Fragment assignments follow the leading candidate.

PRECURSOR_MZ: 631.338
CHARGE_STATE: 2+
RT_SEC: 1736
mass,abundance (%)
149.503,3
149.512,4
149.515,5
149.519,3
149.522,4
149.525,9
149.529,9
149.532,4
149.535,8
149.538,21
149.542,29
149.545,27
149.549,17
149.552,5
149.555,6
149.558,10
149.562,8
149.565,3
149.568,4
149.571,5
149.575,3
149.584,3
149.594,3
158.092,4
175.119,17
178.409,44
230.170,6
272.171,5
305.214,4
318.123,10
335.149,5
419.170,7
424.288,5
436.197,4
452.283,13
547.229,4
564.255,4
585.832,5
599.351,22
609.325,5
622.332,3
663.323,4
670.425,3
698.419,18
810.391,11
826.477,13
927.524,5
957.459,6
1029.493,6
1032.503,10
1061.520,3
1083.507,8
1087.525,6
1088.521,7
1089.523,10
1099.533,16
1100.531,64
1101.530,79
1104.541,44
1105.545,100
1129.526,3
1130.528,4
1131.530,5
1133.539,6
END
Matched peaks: 175.119 y1 +R, 335.149 y2 +C[Carbamidomethyl], 436.197 y3 +T, 564.255 y4 +Q, 663.323 y5 +V, 810.391 y6 +F, 452.283 b1 +[TMTpro]-F, 599.351 b2 +F, 698.419 b3 +V, 826.477 b4 +Q, 927.524 b5 +T, 158.092 y1-NH3, 318.123 y2-NH3, 419.170 y3-NH3, 547.229 y4-NH3, 424.288 a1, 670.425 a3, 622.332 precursor-H2O(2+), 305.214 intact tag
Peptide call: [TMTpro]-FFVQTC[Carbamidomethyl]R
Conf.: confident, 99%
Modified residues: a TMTpro tag on the N-terminus and carbamidomethylation on C6
Molecular formula: C51[13C]7H89N13[15N]2O14S
Theoretical neutral mass: 1260.6610 Da
Matched intensity: 20%
Bonds covered: 6 of 6
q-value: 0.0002
Order not fixed by the main ion series: none

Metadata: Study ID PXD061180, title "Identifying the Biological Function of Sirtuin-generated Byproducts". The sample analysed here came from Homo sapiens. Conditions of this sample: strain: HCT116; material: cell lysate; extract: soluble fraction after 48-58 °C heat gradient; multiplexed treatments: water control, O-acetyl-ADP-ribose, ADP-ribose, nicotinamide, NAD, AMP (1 mM each). Proteolysis: trypsin. Instrument and fragmentation method: Orbitrap Fusion Lumos, HCD.